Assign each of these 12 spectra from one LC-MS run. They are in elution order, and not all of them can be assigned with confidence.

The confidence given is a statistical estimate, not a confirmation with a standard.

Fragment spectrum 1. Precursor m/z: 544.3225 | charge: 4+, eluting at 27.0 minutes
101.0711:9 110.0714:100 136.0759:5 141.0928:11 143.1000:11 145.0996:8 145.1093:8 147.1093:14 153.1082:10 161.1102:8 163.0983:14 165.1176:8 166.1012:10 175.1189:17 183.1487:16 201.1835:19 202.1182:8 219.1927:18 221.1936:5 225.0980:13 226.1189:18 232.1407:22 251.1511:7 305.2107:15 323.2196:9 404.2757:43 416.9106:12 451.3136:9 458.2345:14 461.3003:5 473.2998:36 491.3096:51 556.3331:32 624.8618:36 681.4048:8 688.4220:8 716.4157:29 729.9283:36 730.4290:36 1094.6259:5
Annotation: 110.0714 = immonium H | 491.3096 = b2 | 404.2757 = b1 | 730.4290 = y13++ 13C | 729.9283 = y13++ | 624.8618 = y11++ | 473.2998 = b2-H2O | 556.3331 = y10++ | 716.4157 = b4 | 232.1407 = y2 | 226.1189 = internal-PQ | 175.1189 = y1 | 305.2107 = tag ion | 458.2345 = y4 | 225.0980 = internal-HS | 416.9106 = y11+++ | 101.0711 = immonium Q | 681.4048 = y12++ | 251.1511 = internal-IH | 1094.6259 = y10-NH3
Suggested sequence: (+304.21)-VSPQPIHSVVIVRPEGR (confidence 99%)
Molecular formula: C90[13C]7H164N29[15N]O26
Theoretical neutral mass: 2173.2638 Da
Error: -1.3 ppm
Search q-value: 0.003
Specificity: one end was not made by the enzyme
Residues whose order the peaks leave open: P3-Q4, S8-R13, P14-E15

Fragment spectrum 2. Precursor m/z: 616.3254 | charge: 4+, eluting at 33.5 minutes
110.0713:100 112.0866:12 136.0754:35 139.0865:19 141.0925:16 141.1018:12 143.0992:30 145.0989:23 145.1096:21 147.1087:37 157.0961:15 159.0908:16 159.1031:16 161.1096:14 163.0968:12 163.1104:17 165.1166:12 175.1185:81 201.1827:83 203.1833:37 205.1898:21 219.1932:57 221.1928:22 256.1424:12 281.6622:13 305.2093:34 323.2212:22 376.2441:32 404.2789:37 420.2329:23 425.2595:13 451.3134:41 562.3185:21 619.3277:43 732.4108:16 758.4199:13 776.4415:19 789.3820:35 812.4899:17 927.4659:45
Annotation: 110.0713 = immonium H | 175.1185 = y1 | 619.3277 = b4 | 305.2093 = tag ion | 376.2441 = b1 | 562.3185 = y4 | 776.4415 = y6 | 732.4108 = b5 | 281.6622 = y4++ | 425.2595 = y3 | 112.0866 = immonium R-NH3
Suggested sequence: (+304.21)-AGADIISVHC(+57.02)EAASTIHLHR (confidence 90%)
Molecular formula: C98[13C]7H172N33[15N]O32S
Theoretical neutral mass: 2461.2803 Da
Error: -3.2 ppm
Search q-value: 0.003
Residues whose order the peaks leave open: G2-D4, I6-S14, T15-I16, L18-H19

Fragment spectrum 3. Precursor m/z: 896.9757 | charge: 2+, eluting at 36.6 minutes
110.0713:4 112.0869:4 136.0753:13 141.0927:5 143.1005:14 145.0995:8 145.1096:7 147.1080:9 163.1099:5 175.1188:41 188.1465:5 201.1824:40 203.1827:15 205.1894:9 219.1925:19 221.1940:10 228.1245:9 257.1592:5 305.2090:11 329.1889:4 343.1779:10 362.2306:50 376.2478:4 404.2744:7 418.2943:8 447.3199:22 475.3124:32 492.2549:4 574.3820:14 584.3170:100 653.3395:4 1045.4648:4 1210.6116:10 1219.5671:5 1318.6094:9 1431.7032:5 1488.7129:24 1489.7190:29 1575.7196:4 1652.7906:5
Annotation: 584.3170 = y4 | 362.2306 = b1 | 175.1188 = y1 | 475.3124 = b2 | 447.3199 = a2 | 574.3820 = b3 | 136.0753 = immonium Y | 305.2090 = tag ion | 1318.6094 = y12 | 1219.5671 = y11 | 257.1592 = y2-NH3 | 1431.7032 = y13 | 112.0869 = immonium R-NH3
Suggested sequence: (+304.21)-GIVSSTTGSN(+0.98)YFVR (confidence 55%) or none of these (confidence 45%)

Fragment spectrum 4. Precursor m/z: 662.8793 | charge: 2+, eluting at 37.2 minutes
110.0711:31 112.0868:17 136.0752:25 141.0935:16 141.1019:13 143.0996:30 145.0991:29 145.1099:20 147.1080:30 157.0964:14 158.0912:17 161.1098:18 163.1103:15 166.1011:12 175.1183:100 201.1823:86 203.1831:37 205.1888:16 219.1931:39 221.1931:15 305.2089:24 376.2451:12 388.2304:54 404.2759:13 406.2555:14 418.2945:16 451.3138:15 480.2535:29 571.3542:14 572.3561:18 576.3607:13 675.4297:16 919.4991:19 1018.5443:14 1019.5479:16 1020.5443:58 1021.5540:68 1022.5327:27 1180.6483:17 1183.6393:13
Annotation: 175.1183 = y1 | 388.2304 = y3 | 305.2089 = tag ion | 919.4991 = y8 | 158.0912 = y1-NH3 | 112.0868 = immonium R-NH3 | 675.4297 = b4 | 1019.5479 = b7-NH3 | 406.2555 = b1 | 576.3607 = b3
Suggested sequence: (+304.21)-TGIVFN(+0.98)VNR (confidence 70%) or (+304.21)-TGIVFNVN(+0.98)R (confidence 25%)
Too few site-determining ions to place the modification firmly.

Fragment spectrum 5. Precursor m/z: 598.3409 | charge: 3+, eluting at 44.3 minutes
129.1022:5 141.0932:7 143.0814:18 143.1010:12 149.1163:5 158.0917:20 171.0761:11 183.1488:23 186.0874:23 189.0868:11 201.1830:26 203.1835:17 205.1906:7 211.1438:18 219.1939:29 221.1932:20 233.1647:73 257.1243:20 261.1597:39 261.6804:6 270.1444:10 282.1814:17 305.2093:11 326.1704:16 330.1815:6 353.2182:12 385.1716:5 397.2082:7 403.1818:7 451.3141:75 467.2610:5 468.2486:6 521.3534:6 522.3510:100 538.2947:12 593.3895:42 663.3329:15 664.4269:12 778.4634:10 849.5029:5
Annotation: 522.3510 = y2 | 451.3141 = y1 | 233.1647 = a2 | 593.3895 = y3 | 261.1597 = b2 | 183.1488 = internal-PL-CO | 186.0874 = internal-AN | 158.0917 = internal-AN-CO | 257.1243 = internal-AAN | 211.1438 = internal-PL | 143.0814 = internal-AA | 282.1814 = internal-PLA | 326.1704 = internal-DPL | 663.3329 = b6 | 353.2182 = internal-PLAA | 538.2947 = internal-PLAANA | 664.4269 = y4 | 305.2093 = tag ion | 171.0761 = internal-ST-H2O | 189.0868 = internal-ST | 778.4634 = y5 | 397.2082 = internal-DPLA | 403.1818 = internal-STVD | 330.1815 = b3-H2O | 261.6804 = y2++ | 849.5029 = y6 | 467.2610 = internal-PLAAN
Suggested sequence: LFSTVDPLAANAAAK(+304.21) (confidence 99%)
Molecular formula: C74[13C]7H133N20[15N]O24
Theoretical neutral mass: 1792.0038 Da
Error: -1.6 ppm
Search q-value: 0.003
Residues whose order the peaks leave open: L1-F2, S3-D6, P7-A9

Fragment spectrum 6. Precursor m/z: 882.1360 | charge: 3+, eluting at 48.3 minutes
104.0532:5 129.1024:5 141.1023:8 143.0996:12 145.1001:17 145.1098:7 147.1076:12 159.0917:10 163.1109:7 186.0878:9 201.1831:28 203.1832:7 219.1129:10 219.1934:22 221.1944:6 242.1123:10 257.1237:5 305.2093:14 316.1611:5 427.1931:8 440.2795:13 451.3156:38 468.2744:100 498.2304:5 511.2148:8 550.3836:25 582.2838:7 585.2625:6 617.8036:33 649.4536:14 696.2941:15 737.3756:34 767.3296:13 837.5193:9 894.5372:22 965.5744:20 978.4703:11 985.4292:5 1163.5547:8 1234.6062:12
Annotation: 468.2744 = b1 | 451.3156 = y1 | 737.3756 = b4 | 550.3836 = y2 | 894.5372 = y6 | 965.5744 = y7 | 305.2093 = tag ion | 649.4536 = y3 | 440.2795 = a1 | 219.1129 = internal-AF | 186.0878 = internal-QG | 837.5193 = y5 | 257.1237 = internal-GQA | 104.0532 = immonium M
Suggested sequence: (+304.21)-YPGDPQGQAFSAGVAGGMVVK(+304.21) (confidence 90%)
Molecular formula: C104[13C]14H186N30[15N]2O34S
Theoretical neutral mass: 2643.3940 Da
Error: -3.0 ppm
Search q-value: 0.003
Residues whose order the peaks leave open: P2-D4, P5-V14, G17-M18

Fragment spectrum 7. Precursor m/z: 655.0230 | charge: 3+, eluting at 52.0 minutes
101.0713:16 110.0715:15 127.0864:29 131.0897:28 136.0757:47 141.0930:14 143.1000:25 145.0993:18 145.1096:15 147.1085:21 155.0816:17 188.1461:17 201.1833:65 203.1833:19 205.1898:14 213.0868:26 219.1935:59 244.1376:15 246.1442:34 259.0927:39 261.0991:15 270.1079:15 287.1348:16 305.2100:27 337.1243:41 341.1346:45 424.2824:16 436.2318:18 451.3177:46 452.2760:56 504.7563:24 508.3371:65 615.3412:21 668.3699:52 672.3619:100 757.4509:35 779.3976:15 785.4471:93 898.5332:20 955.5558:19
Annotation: 672.3619 = b3 | 785.4471 = b4 | 508.3371 = y2 | 452.2760 = b1 | 668.3699 = y3 | 136.0757 = immonium Y | 451.3177 = y1 | 757.4509 = a4 | 127.0864 = internal-GP-CO | 305.2100 = tag ion | 213.0868 = internal-PN(+0.98) | 504.7563 = y6++ | 615.3412 = b2 | 898.5332 = b5 | 955.5558 = b6 | 155.0816 = internal-GP | 424.2824 = a1 | 101.0713 = immonium Q | 779.3976 = y4-NH3 | 270.1079 = internal-GPN(+0.98)
Suggested sequence: (+304.21)-FYGLLGPN(+0.98)QC(+57.02)GK(+304.21) (confidence 90%) or (+304.21)-FYGLLGPNQ(+0.98)C(+57.02)GK(+304.21) (confidence 5%)
Too few site-determining ions to place the modification firmly.
Molecular formula: C75[13C]14H139N21[15N]2O24S
Theoretical neutral mass: 1962.0494 Da
Error: -1.2 ppm
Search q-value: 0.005
Residues whose order the peaks leave open: P7-Q9

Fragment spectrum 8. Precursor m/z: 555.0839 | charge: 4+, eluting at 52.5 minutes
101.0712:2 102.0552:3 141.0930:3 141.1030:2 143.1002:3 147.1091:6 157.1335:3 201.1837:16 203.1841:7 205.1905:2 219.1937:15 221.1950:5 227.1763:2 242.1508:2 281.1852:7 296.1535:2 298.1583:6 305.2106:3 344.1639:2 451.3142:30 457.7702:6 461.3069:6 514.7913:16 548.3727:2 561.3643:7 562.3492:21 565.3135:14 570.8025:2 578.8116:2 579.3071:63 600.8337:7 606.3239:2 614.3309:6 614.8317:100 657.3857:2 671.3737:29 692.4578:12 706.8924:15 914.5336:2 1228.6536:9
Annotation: 451.3142 = y1 | 1228.6536 = b11 | 305.2106 = tag ion | 102.0552 = immonium E
Suggested sequence: (+304.21)-LAPGGGEAAEALAPRVK(+304.21) with an M+2 precursor (confidence 55%) or none of these (confidence 45%)

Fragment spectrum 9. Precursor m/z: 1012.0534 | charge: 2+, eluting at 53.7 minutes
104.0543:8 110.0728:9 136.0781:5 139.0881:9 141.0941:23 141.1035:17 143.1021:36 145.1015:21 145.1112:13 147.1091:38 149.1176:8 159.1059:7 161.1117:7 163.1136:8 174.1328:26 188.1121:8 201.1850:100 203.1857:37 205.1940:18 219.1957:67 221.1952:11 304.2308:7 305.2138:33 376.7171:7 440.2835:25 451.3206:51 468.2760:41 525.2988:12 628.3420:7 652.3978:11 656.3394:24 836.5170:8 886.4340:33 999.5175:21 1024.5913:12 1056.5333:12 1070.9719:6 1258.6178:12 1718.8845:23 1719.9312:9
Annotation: 451.3206 = y1 | 468.2760 = b1 | 305.2138 = tag ion | 886.4340 = b5 | 440.2835 = a1 | 656.3394 = b3 | 999.5175 = b6 | 1024.5913 = y7 | 1258.6178 = b9 | 1056.5333 = b7 | 525.2988 = b2 | 652.3978 = y3 | 836.5170 = y5 | 104.0543 = immonium M | 628.3420 = a3 | 136.0781 = immonium Y
Suggested sequence: (+304.21)-YGMTEIGMALSNK(+304.21) (confidence 90%)
Molecular formula: C74[13C]14H147N21[15N]2O26S2
Theoretical neutral mass: 2022.0739 Da
Error: +9.0 ppm
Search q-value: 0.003
Residues whose order the peaks leave open: T4-E5, S11-N12

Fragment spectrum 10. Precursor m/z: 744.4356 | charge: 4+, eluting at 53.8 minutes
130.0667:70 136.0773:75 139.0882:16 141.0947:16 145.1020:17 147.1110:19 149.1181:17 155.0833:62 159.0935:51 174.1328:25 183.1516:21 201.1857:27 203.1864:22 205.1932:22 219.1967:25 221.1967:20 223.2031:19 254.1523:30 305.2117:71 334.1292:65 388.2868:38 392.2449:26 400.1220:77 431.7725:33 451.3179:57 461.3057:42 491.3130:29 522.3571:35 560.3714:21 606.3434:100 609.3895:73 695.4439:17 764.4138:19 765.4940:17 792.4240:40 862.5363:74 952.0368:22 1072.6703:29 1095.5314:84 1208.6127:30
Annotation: 606.3434 = b3 | 1095.5314 = b7 | 862.5363 = y6 | 609.3895 = y3 | 305.2117 = tag ion | 155.0833 = internal-PG | 451.3179 = y1 | 159.0935 = immonium W | 792.4240 = b4 | 522.3571 = y2 | 431.7725 = y6++ | 1208.6127 = b8 | 254.1523 = internal-PGV | 1072.6703 = y8 | 491.3130 = b2 | 392.2449 = b1
Suggested sequence: (+304.21)-SVDWTSDIFIK(+304.21)PLPGVSAK(+304.21) with an M+2 precursor (confidence 99%)
Molecular formula: C117[13C]21H222N31[15N]3O37
Theoretical neutral mass: 2971.7151 Da
Residues whose order the peaks leave open: T5-D7, F9-K11, P12-L13, P14-V16

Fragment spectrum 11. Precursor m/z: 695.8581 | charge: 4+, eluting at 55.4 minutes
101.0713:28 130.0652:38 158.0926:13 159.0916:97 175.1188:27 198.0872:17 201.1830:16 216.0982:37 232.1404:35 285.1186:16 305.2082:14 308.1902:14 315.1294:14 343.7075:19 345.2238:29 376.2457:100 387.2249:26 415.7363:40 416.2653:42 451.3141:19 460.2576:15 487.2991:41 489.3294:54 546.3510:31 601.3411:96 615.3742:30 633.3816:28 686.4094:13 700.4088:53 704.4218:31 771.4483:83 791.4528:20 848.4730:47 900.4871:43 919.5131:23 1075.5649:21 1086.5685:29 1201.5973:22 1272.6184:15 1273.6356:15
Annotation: 376.2457 = b1 | 159.0916 = immonium W | 601.3411 = y6 | 771.4483 = y8 | 489.3294 = b2 | 700.4088 = y7 | 848.4730 = b7 | 900.4871 = y9 | 416.2653 = y4 | 487.2991 = y5 | 216.0982 = internal-SQ | 232.1404 = y2 | 704.4218 = b5 | 546.3510 = b3 | 615.3742 = b4-H2O | 1086.5685 = y10 | 345.2238 = y3 | 101.0713 = immonium Q | 633.3816 = b4 | 175.1188 = y1 | 919.5131 = b8 | 1201.5973 = y11 | 791.4528 = b6 | 198.0872 = internal-SQ-H2O | 1272.6184 = y12 | 315.1294 = internal-QAD | 158.0926 = y1-NH3 | 686.4094 = b5-H2O
Suggested sequence: (+304.21)-AIGSASGANGVTSQADWEAVNAALGR with an M+3 precursor (confidence 70%) or (+304.21)-AIGSASGAN(+0.98)GVTSQADWEAVNAALGR with an M+2 precursor (confidence 30%)
Either deamidation, or the instrument picked a heavier isotope.

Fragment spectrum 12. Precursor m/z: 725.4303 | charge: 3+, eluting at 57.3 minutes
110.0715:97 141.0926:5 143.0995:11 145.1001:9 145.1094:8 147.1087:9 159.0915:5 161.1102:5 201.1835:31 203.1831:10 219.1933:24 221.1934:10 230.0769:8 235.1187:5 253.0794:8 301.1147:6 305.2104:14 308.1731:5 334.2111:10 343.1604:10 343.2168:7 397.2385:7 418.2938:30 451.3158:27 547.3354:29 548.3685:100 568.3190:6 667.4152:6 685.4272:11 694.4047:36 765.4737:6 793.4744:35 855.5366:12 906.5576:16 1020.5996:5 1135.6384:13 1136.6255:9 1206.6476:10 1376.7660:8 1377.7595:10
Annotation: 548.3685 = y2 | 110.0715 = immonium H | 694.4047 = b3 | 793.4744 = b4 | 418.2938 = b1 | 547.3354 = b2 | 451.3158 = y1 | 906.5576 = b5 | 305.2104 = tag ion | 855.5366 = y5 | 685.4272 = y3 | 343.1604 = internal-INN(+0.98) | 1377.7595 = b10 13C | 230.0769 = internal-NN(+0.98) | 1376.7660 = b10 | 343.2168 = y3++ | 301.1147 = internal-NN(+0.98)A | 765.4737 = a4 | 667.4152 = y3-H2O | 235.1187 = internal-HP | 1020.5996 = b6 | 308.1731 = internal-GIH
Suggested sequence: (+304.21)-LEFVINN(+0.98)AIGIHPK(+304.21) (confidence 98%)
Molecular formula: C87[13C]14H164N24[15N]2O26
Theoretical neutral mass: 2173.2720 Da
Error: -1.4 ppm
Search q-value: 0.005
Residues whose order the peaks leave open: N7-I9

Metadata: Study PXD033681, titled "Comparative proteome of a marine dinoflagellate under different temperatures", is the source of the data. Origin (species): Prorocentrum donghaiense. The study asks how temperature changes the proteome of the marine dinoflagellate Prorocentrum donghaiense. Cultures were acclimated semi-continuously at 19, 22, 25 and 28 °C, and two biological replicates per temperature were combined in one iTRAQ 8-plex set that was fractionated before LC-MS/MS. Peptides were produced with trypsin as the protease. Note that the data were acquired on Q Exactive with HCD fragmentation.